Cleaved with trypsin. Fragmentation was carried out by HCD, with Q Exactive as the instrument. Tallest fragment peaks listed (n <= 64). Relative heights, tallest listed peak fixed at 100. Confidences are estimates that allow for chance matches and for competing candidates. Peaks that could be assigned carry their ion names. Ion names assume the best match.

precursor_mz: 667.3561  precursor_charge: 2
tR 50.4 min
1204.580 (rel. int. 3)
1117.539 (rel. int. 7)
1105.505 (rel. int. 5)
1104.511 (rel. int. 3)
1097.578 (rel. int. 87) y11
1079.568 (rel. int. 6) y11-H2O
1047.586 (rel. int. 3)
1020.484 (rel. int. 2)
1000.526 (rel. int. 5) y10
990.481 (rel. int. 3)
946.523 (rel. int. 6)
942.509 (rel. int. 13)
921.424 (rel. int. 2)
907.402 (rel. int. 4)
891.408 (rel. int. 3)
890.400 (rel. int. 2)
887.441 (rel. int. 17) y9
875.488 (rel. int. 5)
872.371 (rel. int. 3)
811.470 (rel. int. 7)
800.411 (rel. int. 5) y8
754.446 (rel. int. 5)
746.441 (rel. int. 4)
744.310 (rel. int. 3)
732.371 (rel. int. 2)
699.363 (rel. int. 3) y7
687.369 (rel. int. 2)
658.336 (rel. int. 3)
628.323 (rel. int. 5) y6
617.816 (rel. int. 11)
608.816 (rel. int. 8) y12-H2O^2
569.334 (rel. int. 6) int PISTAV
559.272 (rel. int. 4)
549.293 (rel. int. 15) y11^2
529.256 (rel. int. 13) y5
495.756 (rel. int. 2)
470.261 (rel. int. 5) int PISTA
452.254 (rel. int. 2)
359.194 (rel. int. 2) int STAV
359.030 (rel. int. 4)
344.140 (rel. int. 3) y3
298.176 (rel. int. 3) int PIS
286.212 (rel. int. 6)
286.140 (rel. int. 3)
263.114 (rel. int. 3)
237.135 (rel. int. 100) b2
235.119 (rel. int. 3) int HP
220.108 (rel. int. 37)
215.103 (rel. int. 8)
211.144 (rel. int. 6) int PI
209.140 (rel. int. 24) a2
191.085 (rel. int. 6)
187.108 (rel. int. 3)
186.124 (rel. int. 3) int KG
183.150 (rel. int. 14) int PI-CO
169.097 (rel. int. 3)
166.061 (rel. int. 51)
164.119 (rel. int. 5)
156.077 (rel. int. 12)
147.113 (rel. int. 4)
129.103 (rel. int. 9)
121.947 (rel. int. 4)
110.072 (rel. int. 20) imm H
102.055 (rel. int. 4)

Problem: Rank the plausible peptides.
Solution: {"VHPISTAVKGMHG": "almost certain, 99%"}

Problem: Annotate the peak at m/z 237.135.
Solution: The signal at m/z 237.135 corresponds to b2, namely the first 2 residues (VH), charge 1+.

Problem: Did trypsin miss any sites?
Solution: 1 left uncut: after K9.

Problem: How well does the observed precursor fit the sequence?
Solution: m/z calculated: 667.3559. Resulting error: +0.3 ppm.